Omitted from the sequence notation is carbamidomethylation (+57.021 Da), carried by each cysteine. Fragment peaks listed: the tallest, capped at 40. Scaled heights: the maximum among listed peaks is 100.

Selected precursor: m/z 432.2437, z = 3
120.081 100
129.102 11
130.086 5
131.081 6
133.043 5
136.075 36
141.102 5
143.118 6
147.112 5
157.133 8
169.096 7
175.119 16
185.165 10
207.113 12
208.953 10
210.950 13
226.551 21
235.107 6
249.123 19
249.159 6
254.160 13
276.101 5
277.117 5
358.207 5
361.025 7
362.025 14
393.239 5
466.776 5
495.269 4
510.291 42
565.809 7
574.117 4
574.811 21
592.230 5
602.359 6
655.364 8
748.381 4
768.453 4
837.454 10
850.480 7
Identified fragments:
147.112: y1
358.207: y4
495.269: y5
850.480: y8
574.811: b11++
129.102: y1-H2O
130.086: y1-NH3
565.809: b11-H2O++
136.075: immonium Y
Ranking:
- YPAILEIHGGPK | 90%
Modified residues: none; Chemical formula: C61H95N15O16; Theoretical neutral mass: 1293.7081 Da; Precursor error: +0.9 ppm; Matched intensity: 20%; Organism: Fervidobacterium changbaicum; Measured neutral mass: 1293.709 Da

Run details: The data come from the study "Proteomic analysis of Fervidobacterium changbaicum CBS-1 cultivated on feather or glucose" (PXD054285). The biological source of the sample is Fervidobacterium changbaicum. The sample: strain: CBS-1; genome: CP026721. The enzyme used for digestion was trypsin. Acquisition instrument: Orbitrap Exploris 480.